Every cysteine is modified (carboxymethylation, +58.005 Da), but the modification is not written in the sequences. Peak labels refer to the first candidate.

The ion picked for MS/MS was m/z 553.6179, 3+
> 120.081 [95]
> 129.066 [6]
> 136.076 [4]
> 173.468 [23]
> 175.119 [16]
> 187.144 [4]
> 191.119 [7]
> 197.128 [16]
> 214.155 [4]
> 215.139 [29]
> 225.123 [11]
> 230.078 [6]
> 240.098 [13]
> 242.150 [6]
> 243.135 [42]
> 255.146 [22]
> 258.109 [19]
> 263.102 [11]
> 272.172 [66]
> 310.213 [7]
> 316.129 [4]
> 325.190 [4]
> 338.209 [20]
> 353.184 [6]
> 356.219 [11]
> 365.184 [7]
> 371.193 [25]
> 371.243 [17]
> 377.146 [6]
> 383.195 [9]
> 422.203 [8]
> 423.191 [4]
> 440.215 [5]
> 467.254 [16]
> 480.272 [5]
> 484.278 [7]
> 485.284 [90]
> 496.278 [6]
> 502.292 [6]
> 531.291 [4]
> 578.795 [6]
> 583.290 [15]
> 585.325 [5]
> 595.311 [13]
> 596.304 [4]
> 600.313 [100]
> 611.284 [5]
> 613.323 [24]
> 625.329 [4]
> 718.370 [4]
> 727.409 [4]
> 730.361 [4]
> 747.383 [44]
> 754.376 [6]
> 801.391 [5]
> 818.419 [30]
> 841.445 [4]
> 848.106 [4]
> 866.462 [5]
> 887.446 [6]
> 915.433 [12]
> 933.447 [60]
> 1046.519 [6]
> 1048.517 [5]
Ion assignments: 175.12 is y1 | 272.17 is y2 | 371.24 is y3 | 485.28 is y4 | 600.31 is y5 | 747.38 is y6 | 818.42 is y7 | 933.45 is y8 | 1046.52 is y9 | 243.14 is b2 | 356.22 is b3 | 613.32 is b5 | 255.15 is y2-NH3 | 583.29 is y5-NH3 | 730.36 is y6-NH3 | 365.18 is y6-H2O 2+ | 801.39 is y7-NH3 | 915.43 is y8-H2O | 578.80 is y10-H2O 2+ | 225.12 is b2-H2O | 338.21 is b3-H2O | 467.25 is b4-H2O | 595.31 is b5-H2O | 215.14 is a2 | 585.33 is a5 | 197.13 is internal VP | 214.16 is internal QI-CO | 230.08 is internal DN | 240.10 is internal EQ-H2O | 242.15 is internal QI | 258.11 is internal EQ | 263.10 is internal FD | 353.18 is internal LEQ-H2O | 371.19 is internal LEQ | 377.15 is internal FDN | 484.28 is internal LLEQ | 120.08 is Imm-F
Shortlist: {"ELLEQIS[+27.9949]AFDNVPR": "90%"}
PTMs: formylation on S7
Formula: C73H115N19O25
Precursor error: +0.4 ppm
Matched intensity: 85%
Organism: Homo sapiens
Neutral mass: 1657.832 Da

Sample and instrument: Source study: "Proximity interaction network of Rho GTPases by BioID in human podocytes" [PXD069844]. Species: Homo sapiens. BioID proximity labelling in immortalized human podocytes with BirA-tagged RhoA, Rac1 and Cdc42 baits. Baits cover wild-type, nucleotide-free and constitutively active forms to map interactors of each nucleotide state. The digestion used trypsin. The mass spectrometer was Orbitrap Fusion.